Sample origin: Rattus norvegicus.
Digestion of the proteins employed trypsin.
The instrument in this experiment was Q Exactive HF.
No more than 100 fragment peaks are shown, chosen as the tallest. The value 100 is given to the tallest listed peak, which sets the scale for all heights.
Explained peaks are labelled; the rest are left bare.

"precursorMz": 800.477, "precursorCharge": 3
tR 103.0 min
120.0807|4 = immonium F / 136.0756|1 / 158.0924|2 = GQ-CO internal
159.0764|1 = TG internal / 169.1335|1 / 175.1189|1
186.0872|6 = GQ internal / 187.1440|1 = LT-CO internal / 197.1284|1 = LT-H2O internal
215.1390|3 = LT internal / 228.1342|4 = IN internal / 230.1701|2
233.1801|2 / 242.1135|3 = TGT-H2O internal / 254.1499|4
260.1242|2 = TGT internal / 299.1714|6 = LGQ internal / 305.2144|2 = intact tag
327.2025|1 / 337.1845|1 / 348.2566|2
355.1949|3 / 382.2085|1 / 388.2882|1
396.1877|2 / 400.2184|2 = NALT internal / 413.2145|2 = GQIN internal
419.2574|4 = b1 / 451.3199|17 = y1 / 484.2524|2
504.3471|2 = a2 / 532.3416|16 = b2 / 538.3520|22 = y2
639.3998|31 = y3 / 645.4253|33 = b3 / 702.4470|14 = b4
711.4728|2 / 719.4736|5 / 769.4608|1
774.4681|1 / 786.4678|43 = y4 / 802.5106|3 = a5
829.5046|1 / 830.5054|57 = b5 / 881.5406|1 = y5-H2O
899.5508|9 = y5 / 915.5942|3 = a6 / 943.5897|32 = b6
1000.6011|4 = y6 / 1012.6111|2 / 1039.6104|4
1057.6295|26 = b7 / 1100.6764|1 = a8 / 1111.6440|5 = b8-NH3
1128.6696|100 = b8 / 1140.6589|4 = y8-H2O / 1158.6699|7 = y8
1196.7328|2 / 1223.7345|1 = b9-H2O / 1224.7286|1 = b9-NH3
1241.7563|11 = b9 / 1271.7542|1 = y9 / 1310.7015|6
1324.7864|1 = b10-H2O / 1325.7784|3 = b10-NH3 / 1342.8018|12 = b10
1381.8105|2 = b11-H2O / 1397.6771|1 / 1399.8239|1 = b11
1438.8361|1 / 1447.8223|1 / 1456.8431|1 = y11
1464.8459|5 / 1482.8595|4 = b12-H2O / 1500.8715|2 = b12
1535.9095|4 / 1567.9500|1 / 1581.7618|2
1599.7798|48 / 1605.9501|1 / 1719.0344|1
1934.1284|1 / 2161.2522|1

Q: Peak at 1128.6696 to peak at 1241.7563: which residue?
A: The gap is 113.0867, which matches leucine or isoleucine (L/I), residue mass 113.0841.

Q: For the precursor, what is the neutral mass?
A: 2398.409 Da, i.e. (m/z − 1.00728) × 3.

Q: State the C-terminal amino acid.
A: Lysine (K)

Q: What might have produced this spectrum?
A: [+304.2071]-NILGQINALTGTLFTSK[+304.2071]
Chance of being right: 99%

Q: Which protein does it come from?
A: Elongation factor-like GTPase 1 (Efl1, A6JCK4), residues 168 to 184.

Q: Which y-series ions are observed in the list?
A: y1, y2, y3, y4, y5, y6, y8, y9 and y11.

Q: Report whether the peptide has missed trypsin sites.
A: No missed cleavages.